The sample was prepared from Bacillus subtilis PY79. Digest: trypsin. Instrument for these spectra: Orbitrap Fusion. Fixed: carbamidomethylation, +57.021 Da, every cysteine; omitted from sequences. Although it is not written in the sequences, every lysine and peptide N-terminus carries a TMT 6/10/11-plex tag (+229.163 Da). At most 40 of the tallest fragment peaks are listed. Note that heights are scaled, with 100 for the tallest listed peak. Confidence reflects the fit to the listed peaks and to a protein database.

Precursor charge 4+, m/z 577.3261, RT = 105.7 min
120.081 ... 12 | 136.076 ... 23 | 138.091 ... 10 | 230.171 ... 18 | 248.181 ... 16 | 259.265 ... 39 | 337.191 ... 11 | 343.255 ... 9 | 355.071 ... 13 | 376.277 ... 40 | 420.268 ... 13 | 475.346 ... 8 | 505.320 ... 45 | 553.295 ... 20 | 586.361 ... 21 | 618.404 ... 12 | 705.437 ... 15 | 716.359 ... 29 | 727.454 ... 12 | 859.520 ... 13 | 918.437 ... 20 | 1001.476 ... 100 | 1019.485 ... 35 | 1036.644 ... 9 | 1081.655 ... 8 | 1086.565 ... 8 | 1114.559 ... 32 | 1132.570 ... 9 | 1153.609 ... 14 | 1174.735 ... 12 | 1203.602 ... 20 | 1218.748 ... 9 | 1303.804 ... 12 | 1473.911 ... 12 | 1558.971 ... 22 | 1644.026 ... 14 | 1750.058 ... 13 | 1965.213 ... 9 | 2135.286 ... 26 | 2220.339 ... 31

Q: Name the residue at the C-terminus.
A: Residue: lysine (K).

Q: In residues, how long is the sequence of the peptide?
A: 17 amino acid residues.

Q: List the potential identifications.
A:
#1 HADYMATLALIATSIEK (confidence 0.99)

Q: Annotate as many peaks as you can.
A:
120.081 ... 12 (n/a) | 136.076 ... 23 (immonium Y) | 138.091 ... 10 (n/a) | 230.171 ... 18 (intact tag) | 248.181 ... 16 (n/a) | 259.265 ... 39 (n/a) | 337.191 ... 11 (n/a) | 343.255 ... 9 (n/a) | 355.071 ... 13 (n/a) | 376.277 ... 40 (y1) | 420.268 ... 13 (n/a) | 475.346 ... 8 (n/a) | 505.320 ... 45 (y2) | 553.295 ... 20 (b3) | 586.361 ... 21 (n/a) | 618.404 ... 12 (y3) | 705.437 ... 15 (y4) | 716.359 ... 29 (b4) | 727.454 ... 12 (n/a) | 859.520 ... 13 (n/a) | 918.437 ... 20 (b6) | 1001.476 ... 100 (b7-H2O) | 1019.485 ... 35 (b7) | 1036.644 ... 9 (n/a) | 1081.655 ... 8 (n/a) | 1086.565 ... 8 (n/a) | 1114.559 ... 32 (b8-H2O) | 1132.570 ... 9 (b8) | 1153.609 ... 14 (n/a) | 1174.735 ... 12 (y9) | 1203.602 ... 20 (b9) | 1218.748 ... 9 (n/a) | 1303.804 ... 12 (n/a) | 1473.911 ... 12 (n/a) | 1558.971 ... 22 (n/a) | 1644.026 ... 14 (n/a) | 1750.058 ... 13 (n/a) | 1965.213 ... 9 (n/a) | 2135.286 ... 26 (n/a) | 2220.339 ... 31 (n/a)

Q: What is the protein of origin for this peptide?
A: Adenylosuccinate lyase (purB, P12047), residues 219 to 235.

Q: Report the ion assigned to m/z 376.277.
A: m/z 376.277 corresponds to y1, i.e. the last residue (K), charge 1+.

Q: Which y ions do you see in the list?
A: y1, y2, y3, y4 and y9.